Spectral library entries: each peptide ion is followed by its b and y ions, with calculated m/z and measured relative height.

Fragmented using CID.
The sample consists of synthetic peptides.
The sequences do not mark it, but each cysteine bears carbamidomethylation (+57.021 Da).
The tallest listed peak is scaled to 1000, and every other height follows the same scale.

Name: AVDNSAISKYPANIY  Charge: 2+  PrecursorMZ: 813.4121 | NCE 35
286.14 = 8 b_3
295.17 = 29 y_2
400.18 = 9 b_4
409.21 = 15 y_3
478.25 = 7 y_8²⁺
480.25 = 6 y_4
487.21 = 23 b_5
525.27 = 9 b_10²⁺
534.79 = 5 y_9²⁺
558.25 = 64 b_6
570.31 = 5 y_10²⁺
577.30 = 442 y_5
609.31 = 25 b_12²⁺
666.33 = 157 b_13²⁺
671.34 = 154 b_7
722.88 = 1000 b_14²⁺
728.36 = 27 y_13²⁺
740.36 = 229 y_6
758.37 = 54 b_8
777.89 = 35 y_14²⁺
868.46 = 139 y_7
886.46 = 128 b_9
955.49 = 366 y_8
1049.53 = 575 b_10
1068.57 = 159 y_9
1139.61 = 54 y_10
1146.58 = 15 b_11
1217.62 = 69 b_12
1226.64 = 18 y_11
1331.66 = 74 b_13
1340.68 = 6 y_12
1444.74 = 2 b_14
1455.71 = 5 y_13

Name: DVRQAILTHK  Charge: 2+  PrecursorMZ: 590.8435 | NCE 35
215.10 = 2 b_2
284.17 = 35 y_2
306.20 = 2 y_5²⁺
341.72 = 2 y_6²⁺
342.20 = 1 b_6²⁺
371.20 = 16 b_3
385.22 = 49 y_3
398.74 = 4 b_7²⁺
449.26 = 5 b_8²⁺
483.80 = 17 y_8²⁺
498.30 = 45 y_4
499.26 = 17 b_4
517.79 = 120 b_9²⁺
533.33 = 1000 y_9²⁺
570.30 = 22 b_5
611.39 = 10 y_5
682.42 = 22 y_6
683.38 = 76 b_6
796.47 = 136 b_7
810.48 = 15 y_7
897.52 = 194 b_8
966.58 = 1 y_8
1034.57 = 80 b_9

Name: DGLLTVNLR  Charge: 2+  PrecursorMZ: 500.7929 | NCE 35
173.06 = 15 b_2
175.12 = 31 y_1
251.16 = 1 y_4²⁺
286.14 = 562 b_3
288.20 = 41 y_2
301.68 = 1 y_5²⁺
358.23 = 26 y_6²⁺
399.22 = 482 b_4
402.25 = 208 y_3
414.77 = 58 y_7²⁺
443.28 = 9 y_8²⁺
500.27 = 1 b_5
599.34 = 73 b_6
602.36 = 1000 y_5
713.38 = 19 b_7
715.45 = 812 y_6
826.47 = 17 b_8
828.53 = 7 y_7

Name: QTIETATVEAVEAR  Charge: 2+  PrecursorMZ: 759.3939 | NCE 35
230.11 = 44 b_2
246.16 = 126 y_2
343.20 = 44 b_3
375.20 = 362 y_3
387.21 = 35 y_7²⁺
472.24 = 114 b_4
473.25 = 33 y_9²⁺
474.27 = 254 y_4
523.78 = 23 y_10²⁺
545.30 = 380 y_5
573.29 = 140 b_5
644.33 = 130 b_6
674.35 = 1000 y_6
695.36 = 121 y_13²⁺
745.37 = 69 b_7
773.42 = 419 y_7
844.44 = 89 b_8
874.46 = 904 y_8
945.50 = 484 y_9
973.48 = 62 b_9
1044.52 = 66 b_10
1046.55 = 397 y_10
1143.59 = 65 b_11
1175.59 = 323 y_11
1272.63 = 27 b_12
1288.67 = 215 y_12
1343.67 = 46 b_13
1389.72 = 38 y_13

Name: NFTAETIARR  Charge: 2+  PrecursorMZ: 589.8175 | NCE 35
175.12 = 271 y_1
262.12 = 407 b_2
308.70 = 204 y_5²⁺
331.22 = 31 y_2
363.17 = 135 b_3
373.22 = 63 y_6²⁺
402.26 = 84 y_3
408.74 = 104 y_7²⁺
434.20 = 41 b_4
459.26 = 330 y_8²⁺
502.76 = 26 b_9²⁺
515.34 = 116 y_4
532.80 = 264 y_9²⁺
563.25 = 193 b_5
616.39 = 550 y_5
664.29 = 46 b_6
745.43 = 82 y_6
777.38 = 28 b_7
816.47 = 141 y_7
917.52 = 147 y_8
1004.52 = 1000 b_9
1064.58 = 5 y_9

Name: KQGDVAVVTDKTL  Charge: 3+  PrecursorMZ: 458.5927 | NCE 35
129.08 = 8 b_2²⁺
132.10 = 21 y_1
181.13 = 2 y_3²⁺
215.11 = 6 b_4²⁺
233.15 = 26 y_2
257.16 = 5 b_2
289.16 = 99 y_5²⁺
300.16 = 65 b_6²⁺
314.18 = 11 b_3
338.70 = 407 y_6²⁺
349.70 = 426 b_7²⁺
361.24 = 24 y_3
388.23 = 145 y_7²⁺
399.23 = 759 b_8²⁺
423.75 = 7 y_8²⁺
429.21 = 16 b_4
449.75 = 627 b_9²⁺
473.28 = 1 y_9²⁺
476.27 = 318 y_4
507.27 = 25 b_10²⁺
528.28 = 61 b_5
559.31 = 64 y_11²⁺
571.31 = 157 b_11²⁺
577.32 = 860 y_5
599.31 = 385 b_6
621.84 = 1000 b_12²⁺
676.39 = 395 y_6
698.38 = 594 b_7
775.46 = 30 y_7
797.45 = 65 b_8
898.50 = 1 b_9
1013.53 = 5 b_10